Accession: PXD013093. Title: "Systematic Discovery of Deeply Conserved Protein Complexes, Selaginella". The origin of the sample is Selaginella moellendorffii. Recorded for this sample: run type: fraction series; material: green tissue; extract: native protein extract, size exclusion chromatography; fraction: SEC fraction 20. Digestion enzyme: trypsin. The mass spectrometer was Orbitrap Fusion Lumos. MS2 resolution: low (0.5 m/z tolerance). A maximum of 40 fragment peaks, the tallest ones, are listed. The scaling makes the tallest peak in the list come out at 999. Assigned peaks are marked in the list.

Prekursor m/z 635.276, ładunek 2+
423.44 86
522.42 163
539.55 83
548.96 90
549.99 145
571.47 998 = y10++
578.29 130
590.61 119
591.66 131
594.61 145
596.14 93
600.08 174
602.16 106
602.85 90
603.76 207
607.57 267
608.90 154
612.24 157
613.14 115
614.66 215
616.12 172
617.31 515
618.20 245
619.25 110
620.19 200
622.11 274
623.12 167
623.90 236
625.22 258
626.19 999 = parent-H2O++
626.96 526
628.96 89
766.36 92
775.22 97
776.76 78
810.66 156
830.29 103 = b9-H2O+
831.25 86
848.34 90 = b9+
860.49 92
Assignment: AGPSM[Oxidation]TDTAW[Dioxidation]GK
Reliability: 0.85
Also possible: -
PTMs: oxidation on M5 and dioxidation on W10
Elemental formula: C52H80N14O21S
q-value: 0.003
Residues the ladder does not order: A1-G2, P3-A9, W10-K12